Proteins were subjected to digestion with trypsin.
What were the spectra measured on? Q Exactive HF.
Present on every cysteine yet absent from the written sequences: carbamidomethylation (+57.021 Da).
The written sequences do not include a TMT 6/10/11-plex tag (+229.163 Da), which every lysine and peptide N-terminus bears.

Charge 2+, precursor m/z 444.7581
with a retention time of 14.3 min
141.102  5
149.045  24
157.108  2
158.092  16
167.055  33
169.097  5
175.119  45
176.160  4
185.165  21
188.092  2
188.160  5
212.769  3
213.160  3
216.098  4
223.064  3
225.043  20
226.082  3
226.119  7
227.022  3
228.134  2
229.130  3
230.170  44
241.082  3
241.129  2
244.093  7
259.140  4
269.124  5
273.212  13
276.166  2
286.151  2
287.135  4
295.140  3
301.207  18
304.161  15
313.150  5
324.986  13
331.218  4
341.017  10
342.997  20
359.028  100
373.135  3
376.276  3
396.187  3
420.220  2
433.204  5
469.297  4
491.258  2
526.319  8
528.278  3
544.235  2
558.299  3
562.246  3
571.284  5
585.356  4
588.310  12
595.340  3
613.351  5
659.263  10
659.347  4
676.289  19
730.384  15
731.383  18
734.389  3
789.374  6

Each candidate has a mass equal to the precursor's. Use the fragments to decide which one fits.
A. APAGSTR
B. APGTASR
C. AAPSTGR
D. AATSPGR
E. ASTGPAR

Candidate A, APAGSTR. The number of matched b and y ions is 9 for A, 4 for B, 6 for C, 4 for D and 3 for E.

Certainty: firm, 99%
Fragment matches:
  157.108 y_1-18
  158.092 y_1-17
  175.119 y_1
  216.098 internal-AGS
  226.119 internal-PAG
  230.170 tag ion
  259.140 y_2-17
  273.212 a_1
  276.166 y_2
  301.207 b_1
  313.150 internal-PAGS
  420.220 y_4
  469.297 b_3
  491.258 y_5
  526.319 b_4
  571.284 y_6-17
  585.356 a_5
  588.310 y_6
  595.340 b_5-18
  613.351 b_5